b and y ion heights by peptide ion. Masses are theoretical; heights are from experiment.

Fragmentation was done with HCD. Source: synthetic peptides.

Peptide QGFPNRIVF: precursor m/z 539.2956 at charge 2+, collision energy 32
m/z:166.086 h:33 assignment:y1
m/z:186.087 h:14 assignment:b2
m/z:265.155 h:8 assignment:y2
m/z:333.156 h:22 assignment:b3
m/z:350.680 h:2 assignment:b6++
m/z:373.221 h:13 assignment:y6++
m/z:407.222 h:5 assignment:b7++
m/z:456.756 h:5 assignment:b8++
m/z:534.340 h:4 assignment:y4
m/z:648.383 h:9 assignment:y5
m/z:700.353 h:5 assignment:b6
m/z:745.436 h:100 assignment:y6
m/z:813.437 h:11 assignment:b7
m/z:892.504 h:21 assignment:y7
m/z:912.505 h:5 assignment:b8
m/z:949.525 h:14 assignment:y8

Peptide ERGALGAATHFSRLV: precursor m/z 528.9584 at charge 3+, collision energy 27
m/z:118.086 h:4 assignment:y1
m/z:231.170 h:3 assignment:y2
m/z:286.151 h:3 assignment:b2
m/z:328.180 h:10 assignment:b7++
m/z:363.698 h:10 assignment:b8++
m/z:379.719 h:94 assignment:y6++
m/z:387.271 h:3 assignment:y3
m/z:414.222 h:13 assignment:b9++
m/z:430.243 h:39 assignment:y7++
m/z:465.761 h:14 assignment:y8++
m/z:474.303 h:38 assignment:y4
m/z:482.752 h:61 assignment:b10++
m/z:501.280 h:5 assignment:y9++
m/z:527.294 h:4 assignment:b5
m/z:529.791 h:16 assignment:y10++
m/z:556.286 h:19 assignment:b11++
m/z:584.315 h:9 assignment:b6
m/z:586.333 h:4 assignment:y11++
m/z:599.802 h:3 assignment:b12++
m/z:621.372 h:100 assignment:y5
m/z:650.362 h:8 assignment:y13++
m/z:655.352 h:25 assignment:b7
m/z:677.852 h:2 assignment:b13++
m/z:726.389 h:41 assignment:b8
m/z:728.413 h:1 assignment:y14++
m/z:734.394 h:2 assignment:b14++
m/z:758.431 h:38 assignment:y6
m/z:827.437 h:41 assignment:b9
m/z:859.478 h:12 assignment:y7
m/z:930.516 h:2 assignment:y8

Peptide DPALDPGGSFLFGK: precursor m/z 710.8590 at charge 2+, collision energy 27
m/z:147.113 h:1 assignment:y1
m/z:204.134 h:5 assignment:y2
m/z:213.087 h:17 assignment:b2
m/z:284.124 h:65 assignment:b3
m/z:351.203 h:5 assignment:y3
m/z:397.208 h:26 assignment:b4
m/z:455.245 h:6 assignment:y9++
m/z:464.287 h:2 assignment:y4
m/z:512.235 h:35 assignment:b5
m/z:512.759 h:1 assignment:y10++
m/z:609.288 h:1 assignment:b6
m/z:611.355 h:2 assignment:y5
m/z:653.346 h:6 assignment:y13++
m/z:666.309 h:1 assignment:b7
m/z:698.387 h:1 assignment:y6
m/z:755.409 h:3 assignment:y7
m/z:812.430 h:6 assignment:y8
m/z:909.483 h:100 assignment:y9
m/z:957.431 h:1 assignment:b10
m/z:1024.510 h:48 assignment:y10
m/z:1070.515 h:1 assignment:b11
m/z:1137.594 h:15 assignment:y11
m/z:1208.631 h:6 assignment:y12
m/z:1217.584 h:2 assignment:b12

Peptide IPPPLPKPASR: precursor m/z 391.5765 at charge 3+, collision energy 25
m/z:175.119 h:2 assignment:y1
m/z:211.144 h:8 assignment:b2
m/z:215.624 h:7 assignment:y4++
m/z:262.151 h:1 assignment:y2
m/z:279.672 h:1 assignment:y5++
m/z:308.197 h:3 assignment:b3
m/z:328.198 h:3 assignment:y6++
m/z:333.188 h:1 assignment:y3
m/z:384.740 h:1 assignment:y7++
m/z:405.250 h:6 assignment:b4
m/z:430.241 h:12 assignment:y4
m/z:433.266 h:13 assignment:y8++
m/z:481.793 h:100 assignment:y9++
m/z:499.805 h:1 assignment:b10++
m/z:518.334 h:1 assignment:b5
m/z:530.319 h:37 assignment:y10++
m/z:558.336 h:1 assignment:y5
m/z:655.389 h:9 assignment:y6
m/z:743.481 h:1 assignment:b7
m/z:768.473 h:1 assignment:y7
m/z:865.525 h:5 assignment:y8
m/z:962.578 h:1 assignment:y9

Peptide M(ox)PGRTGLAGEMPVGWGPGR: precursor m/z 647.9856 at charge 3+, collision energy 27
m/z:175.119 h:7 assignment:y1
m/z:329.193 h:4 assignment:y3
m/z:386.215 h:14 assignment:y4
m/z:400.708 h:6 assignment:b8++
m/z:413.222 h:50 assignment:y8++
m/z:429.219 h:6 assignment:b9++
m/z:478.742 h:11 assignment:y9++
m/z:493.740 h:57 assignment:b10++
m/z:559.260 h:16 assignment:b11++
m/z:559.266 h:16 assignment:b5
m/z:572.294 h:14 assignment:y5
m/z:607.786 h:6 assignment:b12++
m/z:629.315 h:53 assignment:y6
m/z:728.384 h:17 assignment:y7
m/z:729.371 h:10 assignment:b7
m/z:800.408 h:13 assignment:b8
m/z:825.437 h:100 assignment:y8
m/z:849.431 h:8 assignment:y17++
m/z:857.430 h:10 assignment:b9
m/z:884.419 h:3 assignment:b18++
m/z:897.957 h:5 assignment:y18++
m/z:956.477 h:9 assignment:y9
m/z:986.472 h:43 assignment:b10
m/z:1117.513 h:36 assignment:b11
m/z:1142.541 h:5 assignment:y11

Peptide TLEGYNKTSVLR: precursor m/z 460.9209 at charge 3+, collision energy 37
m/z:175.119 h:47 assignment:y1
m/z:215.139 h:38 assignment:b2
m/z:288.203 h:11 assignment:y2
m/z:352.227 h:6 assignment:y6++
m/z:387.271 h:9 assignment:y3
m/z:409.248 h:6 assignment:y7++
m/z:474.303 h:54 assignment:y4
m/z:490.780 h:7 assignment:y8++
m/z:519.291 h:17 assignment:y9++
m/z:575.351 h:100 assignment:y5
m/z:583.812 h:9 assignment:y10++
m/z:703.446 h:36 assignment:y6
m/z:817.489 h:35 assignment:y7
m/z:980.552 h:9 assignment:y8

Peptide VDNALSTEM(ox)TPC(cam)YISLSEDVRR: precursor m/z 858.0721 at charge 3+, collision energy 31
m/z:175.119 h:17 assignment:y1
m/z:215.103 h:11 assignment:b2
m/z:329.146 h:31 assignment:b3
m/z:400.183 h:31 assignment:b4
m/z:430.288 h:13 assignment:y3
m/z:513.267 h:8 assignment:b5
m/z:747.872 h:30 assignment:y12++
m/z:761.390 h:5 assignment:y6
m/z:798.396 h:13 assignment:y13++
m/z:871.914 h:21 assignment:y14++
m/z:936.435 h:16 assignment:y15++
m/z:986.959 h:42 assignment:y16++
m/z:1030.475 h:100 assignment:y17++
m/z:1087.017 h:36 assignment:y18++
m/z:1122.535 h:8 assignment:y19++
m/z:1179.557 h:6 assignment:y20++

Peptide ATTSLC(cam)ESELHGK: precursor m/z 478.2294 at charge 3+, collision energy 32
m/z:147.113 h:12 assignment:y1
m/z:171.100 h:1 assignment:y3++
m/z:173.092 h:48 assignment:b2
m/z:204.134 h:46 assignment:y2
m/z:227.642 h:4 assignment:y4++
m/z:292.164 h:1 assignment:y5++
m/z:335.680 h:11 assignment:y6++
m/z:341.193 h:69 assignment:y3
m/z:400.201 h:4 assignment:y7++
m/z:454.277 h:35 assignment:y4
m/z:480.216 h:70 assignment:y8++
m/z:536.758 h:38 assignment:y9++
m/z:580.274 h:33 assignment:y10++
m/z:583.320 h:27 assignment:y5
m/z:630.798 h:22 assignment:y11++
m/z:670.352 h:86 assignment:y6
m/z:681.322 h:4 assignment:y12++
m/z:799.394 h:76 assignment:y7
m/z:959.425 h:100 assignment:y8
m/z:1072.509 h:22 assignment:y9
m/z:1159.541 h:11 assignment:y10

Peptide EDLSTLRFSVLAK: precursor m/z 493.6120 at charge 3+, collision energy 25
m/z:147.113 h:2 assignment:y1
m/z:218.150 h:2 assignment:y2
m/z:245.077 h:4 assignment:b2
m/z:331.234 h:2 assignment:y3
m/z:332.705 h:1 assignment:y6++
m/z:358.161 h:1 assignment:b3
m/z:410.756 h:7 assignment:y7++
m/z:430.302 h:2 assignment:y4
m/z:467.298 h:17 assignment:y8++
m/z:517.334 h:2 assignment:y5
m/z:517.821 h:46 assignment:y9++
m/z:561.338 h:100 assignment:y10++
m/z:617.880 h:25 assignment:y11++
m/z:664.403 h:3 assignment:y6
m/z:675.393 h:8 assignment:y12++

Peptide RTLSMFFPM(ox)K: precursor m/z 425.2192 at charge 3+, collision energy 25
m/z:147.113 h:9 assignment:y1
m/z:196.104 h:3 assignment:y3++
m/z:258.156 h:1 assignment:b2
m/z:269.638 h:9 assignment:y4++
m/z:294.148 h:11 assignment:y2
m/z:343.173 h:7 assignment:y5++
m/z:371.240 h:14 assignment:b3
m/z:391.201 h:100 assignment:y3
m/z:458.272 h:55 assignment:b4
m/z:538.269 h:42 assignment:y4
m/z:589.313 h:82 assignment:b5
m/z:685.338 h:27 assignment:y5
m/z:736.381 h:47 assignment:b6
m/z:816.378 h:2 assignment:y6
m/z:883.449 h:2 assignment:b7

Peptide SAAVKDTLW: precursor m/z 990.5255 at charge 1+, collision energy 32
m/z:159.076 h:13 assignment:b2
m/z:205.097 h:3 assignment:y1
m/z:230.114 h:100 assignment:b3
m/z:318.181 h:3 assignment:y2
m/z:329.182 h:39 assignment:b4
m/z:457.277 h:9 assignment:b5
m/z:572.304 h:57 assignment:b6
m/z:662.351 h:43 assignment:y5
m/z:673.352 h:51 assignment:b7
m/z:761.419 h:11 assignment:y6
m/z:786.436 h:39 assignment:b8
m/z:832.456 h:6 assignment:y7

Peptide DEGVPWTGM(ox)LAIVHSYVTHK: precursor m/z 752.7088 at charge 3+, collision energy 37
m/z:147.113 h:4 assignment:y1
m/z:245.077 h:79 assignment:b2
m/z:284.172 h:12 assignment:y2
m/z:302.098 h:100 assignment:b3
m/z:401.167 h:3 assignment:b4
m/z:484.288 h:4 assignment:y4
m/z:647.351 h:5 assignment:y5
m/z:734.383 h:14 assignment:y6
m/z:786.914 h:7 assignment:y14++
m/z:871.442 h:21 assignment:y7
m/z:879.953 h:3 assignment:y15++
m/z:928.480 h:5 assignment:y16++
m/z:970.510 h:13 assignment:y8
m/z:1083.595 h:7 assignment:y9
m/z:1154.632 h:8 assignment:y10
m/z:1267.716 h:4 assignment:y11
m/z:1471.773 h:2 assignment:y13

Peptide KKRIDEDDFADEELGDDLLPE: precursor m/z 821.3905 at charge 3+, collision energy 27
m/z:129.102 h:5 assignment:b2++
m/z:148.060 h:3 assignment:y1
m/z:245.113 h:100 assignment:y2
m/z:358.197 h:2 assignment:y3
m/z:500.757 h:1 assignment:b8++
m/z:609.809 h:1 assignment:b10++
m/z:667.323 h:1 assignment:b11++
m/z:731.844 h:1 assignment:b12++
m/z:796.365 h:3 assignment:b13++
m/z:852.907 h:2 assignment:b14++
m/z:885.479 h:1 assignment:b7
m/z:938.932 h:1 assignment:b16++
m/z:996.445 h:7 assignment:b17++
m/z:1000.483 h:1 assignment:y9
m/z:1000.506 h:1 assignment:b8
m/z:1052.987 h:11 assignment:b18++
m/z:1109.529 h:21 assignment:b19++

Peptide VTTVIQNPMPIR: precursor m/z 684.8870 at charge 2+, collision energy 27
m/z:175.119 h:10 assignment:y1
m/z:201.123 h:33 assignment:b2
m/z:302.171 h:14 assignment:b3
m/z:385.256 h:35 assignment:y3
m/z:401.239 h:24 assignment:b4
m/z:428.229 h:2 assignment:y7++
m/z:484.771 h:10 assignment:y8++
m/z:514.324 h:9 assignment:b5
m/z:516.296 h:5 assignment:y4
m/z:534.305 h:2 assignment:y9++
m/z:584.829 h:12 assignment:y10++
m/z:613.349 h:92 assignment:y5
m/z:635.353 h:7 assignment:y11++
m/z:642.382 h:4 assignment:b6
m/z:727.392 h:64 assignment:y6
m/z:756.425 h:10 assignment:b7
m/z:855.451 h:100 assignment:y7
m/z:968.535 h:90 assignment:y8
m/z:1067.603 h:22 assignment:y9
m/z:1168.651 h:39 assignment:y10
m/z:1269.698 h:4 assignment:y11